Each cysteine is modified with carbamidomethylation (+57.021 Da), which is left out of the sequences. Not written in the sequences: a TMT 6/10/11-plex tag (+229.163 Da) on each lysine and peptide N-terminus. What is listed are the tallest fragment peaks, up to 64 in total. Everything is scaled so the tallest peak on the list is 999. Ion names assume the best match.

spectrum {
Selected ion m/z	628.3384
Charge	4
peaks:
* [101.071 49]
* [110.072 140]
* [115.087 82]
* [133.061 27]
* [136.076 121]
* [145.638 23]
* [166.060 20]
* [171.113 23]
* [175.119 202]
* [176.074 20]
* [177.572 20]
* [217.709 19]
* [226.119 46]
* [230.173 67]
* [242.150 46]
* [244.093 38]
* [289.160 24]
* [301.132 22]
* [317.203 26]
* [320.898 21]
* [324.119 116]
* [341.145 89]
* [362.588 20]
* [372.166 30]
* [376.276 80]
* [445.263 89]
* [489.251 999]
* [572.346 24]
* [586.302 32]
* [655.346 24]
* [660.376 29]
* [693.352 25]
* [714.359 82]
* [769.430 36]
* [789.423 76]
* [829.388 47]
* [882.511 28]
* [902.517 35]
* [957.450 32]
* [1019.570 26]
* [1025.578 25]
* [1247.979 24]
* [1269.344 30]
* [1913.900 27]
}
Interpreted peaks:
101.071 → immonium Q
110.072 → immonium H
136.076 → immonium Y
171.113 → internal AV
175.119 → y1
226.119 → internal PQ
242.150 → internal QL
244.093 → internal QD
301.132 → internal YH
317.203 → b1
341.145 → internal DPQ
372.166 → internal AYH
445.263 → y3
489.251 → b3
586.302 → b4
714.359 → b5
769.430 → y6-17
829.388 → b6
882.511 → y7-17
957.450 → b7
1019.570 → y8-17
Likeliest peptide: SGDPQDQLAVAYHLIIDNRR
Chance of being right: 90%
PTMs: only the fixed ones; Monoisotopic mass: 2509.3240 Da; Mass error: +0.2 ppm; Intensity explained: 72%; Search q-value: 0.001; Measured neutral mass: 2509.324 Da; Cleavage: one end was not made by the enzyme; Residues the ladder does not order: G2-D3, L8-D17, N18-R19

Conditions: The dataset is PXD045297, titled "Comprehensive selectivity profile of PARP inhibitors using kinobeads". Organism(s): Homo sapiens. The sample: material: lysate mix of HEK293, K-562, HepG2 cells and placenta; method: kinobeads pull-down, TMT labelled. The sample was digested using trypsin.